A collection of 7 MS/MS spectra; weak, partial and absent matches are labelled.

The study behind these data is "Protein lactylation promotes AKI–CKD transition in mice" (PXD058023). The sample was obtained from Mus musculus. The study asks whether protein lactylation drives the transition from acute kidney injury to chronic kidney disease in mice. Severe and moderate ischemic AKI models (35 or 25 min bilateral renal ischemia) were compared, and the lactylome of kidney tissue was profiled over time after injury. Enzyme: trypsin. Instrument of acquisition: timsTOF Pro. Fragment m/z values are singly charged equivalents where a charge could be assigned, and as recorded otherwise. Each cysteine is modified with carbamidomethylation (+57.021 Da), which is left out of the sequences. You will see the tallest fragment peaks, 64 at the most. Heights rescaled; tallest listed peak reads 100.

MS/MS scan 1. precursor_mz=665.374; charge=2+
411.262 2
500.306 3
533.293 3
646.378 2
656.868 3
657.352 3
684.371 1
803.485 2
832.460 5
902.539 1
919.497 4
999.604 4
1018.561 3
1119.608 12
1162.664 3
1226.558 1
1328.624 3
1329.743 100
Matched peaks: 411.262 = b4; 533.293 = y4; 646.378 = y5; 656.868 = precursor-NH3 2+; 684.371 = b6; 832.460 = y6; 919.497 = y7; 1018.561 = y8; 1119.608 = y9; 1329.743 = precursor
Best hit: PITVSWLK[+86.0368]DGK
Confidence in the match: 0.80
Alternatives: PITVSWLKDGK[+86.0368], probability 0.10
Source protein: Immunoglobulin heavy constant mu (Ighm, P01872)

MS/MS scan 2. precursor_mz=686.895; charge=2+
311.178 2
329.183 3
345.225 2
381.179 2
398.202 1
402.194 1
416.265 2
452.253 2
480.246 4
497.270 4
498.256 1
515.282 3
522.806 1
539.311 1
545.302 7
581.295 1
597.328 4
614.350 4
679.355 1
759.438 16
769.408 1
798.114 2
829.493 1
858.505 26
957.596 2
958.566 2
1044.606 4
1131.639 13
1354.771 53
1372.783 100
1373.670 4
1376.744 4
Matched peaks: 329.183 = b3; 345.225 = y3; 398.202 = b4-H2O; 416.265 = y4; 497.270 = b5-H2O; 498.256 = b5-NH3; 515.282 = b5; 522.806 = y9 2+; 545.302 = y5; 597.328 = b6-NH3; 614.350 = b6; 759.438 = y6; 858.505 = y7; 1044.606 = y9; 1131.639 = y10; 1372.783 = precursor
Best hit: QLSSVVK[+86.0368]EAGIR
Confidence in the match: 0.90
Alternatives: none close
Source protein: sn-1-specific diacylglycerol lipase ABHD11 (Abhd11, Q8K4F5)

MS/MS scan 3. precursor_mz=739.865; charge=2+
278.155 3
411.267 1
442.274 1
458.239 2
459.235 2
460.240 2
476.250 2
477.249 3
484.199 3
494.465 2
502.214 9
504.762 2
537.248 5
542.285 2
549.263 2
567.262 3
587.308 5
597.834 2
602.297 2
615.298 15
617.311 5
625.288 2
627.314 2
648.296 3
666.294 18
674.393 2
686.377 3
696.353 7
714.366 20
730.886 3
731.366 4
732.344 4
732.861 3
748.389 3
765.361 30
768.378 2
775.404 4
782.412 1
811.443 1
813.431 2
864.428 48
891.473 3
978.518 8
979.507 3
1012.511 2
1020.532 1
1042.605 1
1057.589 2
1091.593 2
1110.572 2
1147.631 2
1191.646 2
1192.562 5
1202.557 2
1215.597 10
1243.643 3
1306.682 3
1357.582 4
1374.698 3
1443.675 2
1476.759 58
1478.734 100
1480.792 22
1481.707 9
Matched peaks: 278.155 = y2; 484.199 = b4-H2O; 502.214 = b4; 537.248 = y4; 615.298 = b5; 666.294 = y5; 696.353 = b6-H2O; 714.366 = b6; 765.361 = y6; 813.431 = b7; 864.428 = y7; 1191.646 = y9; 1306.682 = y10
Best hit: DGDK[+86.0368]LVVECVMK
Confidence in the match: 0.90
Alternatives: none close
Source protein: Fatty acid-binding protein, adipocyte (Fabp4, P04117)

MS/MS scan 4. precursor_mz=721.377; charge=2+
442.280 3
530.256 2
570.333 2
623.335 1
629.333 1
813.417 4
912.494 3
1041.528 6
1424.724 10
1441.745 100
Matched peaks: 442.280 = y4; 530.256 = b3; 570.333 = y5; 629.333 = b4; 813.417 = y7; 912.494 = y8; 1041.528 = y9; 1441.745 = precursor
Best hit: WK[+86.0368]EVQDQPGLR
Confidence in the match: 0.85
Alternatives: something unlisted, probability 0.15
Source protein: GDH/6PGL endoplasmic bifunctional protein (H6pd, Q8CFX1)

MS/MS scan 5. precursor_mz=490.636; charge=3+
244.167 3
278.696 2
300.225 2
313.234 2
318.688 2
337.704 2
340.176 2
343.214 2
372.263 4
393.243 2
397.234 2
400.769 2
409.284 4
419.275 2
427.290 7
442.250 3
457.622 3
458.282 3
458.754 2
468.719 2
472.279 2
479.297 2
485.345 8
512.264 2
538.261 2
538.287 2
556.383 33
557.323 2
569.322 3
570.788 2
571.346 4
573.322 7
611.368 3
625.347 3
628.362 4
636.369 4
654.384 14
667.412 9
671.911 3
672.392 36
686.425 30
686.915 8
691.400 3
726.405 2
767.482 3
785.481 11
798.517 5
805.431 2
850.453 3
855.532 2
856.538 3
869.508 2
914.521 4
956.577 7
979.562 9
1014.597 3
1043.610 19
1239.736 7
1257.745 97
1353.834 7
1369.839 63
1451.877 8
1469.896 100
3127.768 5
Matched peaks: 244.167 = y2; 278.696 = y5 2+; 343.214 = y6 2+; 372.263 = y3; 393.243 = b7 2+; 409.284 = b3-H2O; 427.290 = b3; 485.345 = y4; 556.383 = y5; 654.384 = b6-H2O; 667.412 = y6-H2O; 672.392 = b6; 785.481 = b7; 798.517 = y7; 855.532 = y8; 914.521 = b8; 956.577 = y9; 1043.610 = y10; 1239.736 = y11-H2O; 1257.745 = y11; 1469.896 = precursor
Best hit: VLK[+86.0368]STGIEAIKPK
Confidence in the match: 0.80
Alternatives: something unlisted, probability 0.20

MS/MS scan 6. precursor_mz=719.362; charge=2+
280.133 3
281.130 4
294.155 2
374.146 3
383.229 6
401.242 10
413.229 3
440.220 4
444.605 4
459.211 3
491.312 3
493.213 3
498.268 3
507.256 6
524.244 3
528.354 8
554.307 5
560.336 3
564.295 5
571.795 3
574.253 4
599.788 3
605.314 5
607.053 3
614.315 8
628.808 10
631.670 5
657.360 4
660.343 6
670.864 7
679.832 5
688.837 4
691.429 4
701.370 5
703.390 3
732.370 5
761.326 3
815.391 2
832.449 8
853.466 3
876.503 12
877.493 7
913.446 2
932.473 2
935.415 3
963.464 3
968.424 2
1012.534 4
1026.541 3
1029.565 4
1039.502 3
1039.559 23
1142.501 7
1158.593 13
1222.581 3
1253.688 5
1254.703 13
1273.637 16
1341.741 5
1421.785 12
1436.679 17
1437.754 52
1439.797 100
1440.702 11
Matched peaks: 280.133 = y2; 294.155 = b3; 554.307 = b5; 701.370 = b6; 1012.534 = b8-NH3; 1029.565 = b8; 1158.593 = b9
Best hit: GVHFIFNK[+86.0368]ENF
Confidence in the match: 0.40
Alternatives: something unlisted, probability 0.60

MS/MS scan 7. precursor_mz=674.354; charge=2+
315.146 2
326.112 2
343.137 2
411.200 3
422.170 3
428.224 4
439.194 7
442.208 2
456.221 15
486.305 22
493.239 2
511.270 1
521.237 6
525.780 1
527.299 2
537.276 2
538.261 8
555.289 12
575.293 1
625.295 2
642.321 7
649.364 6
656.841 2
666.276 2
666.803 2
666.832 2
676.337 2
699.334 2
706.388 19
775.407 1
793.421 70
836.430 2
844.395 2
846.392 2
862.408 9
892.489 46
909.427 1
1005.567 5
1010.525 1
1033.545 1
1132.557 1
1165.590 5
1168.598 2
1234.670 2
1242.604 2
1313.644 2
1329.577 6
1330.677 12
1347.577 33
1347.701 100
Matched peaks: 326.112 = b4-NH3; 343.137 = b4; 428.224 = a5; 439.194 = b5-NH3; 456.221 = b5; 486.305 = y3; 537.276 = b6-H2O; 538.261 = b6-NH3; 555.289 = b6; 625.295 = b7-NH3; 642.321 = b7; 649.364 = y4; 706.388 = y5; 775.407 = y6-H2O; 793.421 = y6; 844.395 = b9-H2O; 862.408 = b9; 892.489 = y7; 1005.567 = y8; 1347.701 = precursor
Best hit: GGNNLVSGYPK[+86.0368]R
Confidence in the match: 0.90
Alternatives: none close
Source protein: Hemopexin (Hpx, Q91X72)